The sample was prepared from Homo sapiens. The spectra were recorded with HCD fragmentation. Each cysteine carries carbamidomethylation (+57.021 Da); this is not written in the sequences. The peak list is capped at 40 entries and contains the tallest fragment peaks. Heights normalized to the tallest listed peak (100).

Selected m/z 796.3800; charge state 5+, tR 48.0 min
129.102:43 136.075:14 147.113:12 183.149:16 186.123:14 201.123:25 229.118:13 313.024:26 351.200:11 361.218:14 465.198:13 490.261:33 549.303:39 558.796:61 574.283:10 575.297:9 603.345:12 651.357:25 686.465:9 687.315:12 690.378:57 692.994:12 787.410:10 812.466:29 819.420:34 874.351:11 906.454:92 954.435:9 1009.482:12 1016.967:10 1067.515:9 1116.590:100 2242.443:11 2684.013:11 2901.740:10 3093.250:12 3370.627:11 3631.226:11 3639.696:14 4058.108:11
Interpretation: CPGGESKCVVRVEECRGPTDCGWGKPISESLESVR, strong, 90%
Modifications: only the fixed ones | Mass error: +8.7 ppm | Backbone bonds with an ion: 9 of 34 | Species: Homo sapiens | Precursor neutral mass: 3976.864 Da | Order not fixed by the main ion series: C1-G17, P18-W23, G24-K25, P26-I27, S33-R35
Explained peaks:
129.102 43 ?
136.075 14 ?
147.113 12 ?
183.149 16 ?
186.123 14 GK internal
201.123 25 IS internal
229.118 13 VE internal
313.024 26 ?
351.200 11 ?
361.218 14 y3
465.198 13 ?
490.261 33 y4
549.303 39 ?
558.796 61 y10++
574.283 10 ?
575.297 9 ?
603.345 12 y5
651.357 25 y12++
686.465 9 ?
687.315 12 ?
690.378 57 y6
692.994 12 ?
787.410 10 ?
812.466 29 ?
819.420 34 y7
874.351 11 ?
906.454 92 y8
954.435 9 ?
1009.482 12 y18++
1016.967 10 ?
1067.515 9 ?
1116.590 100 y10
2242.443 11 ?
2684.013 11 ?
2901.740 10 ?
3093.250 12 ?
3370.627 11 ?
3631.226 11 ?
3639.696 14 ?
4058.108 11 ?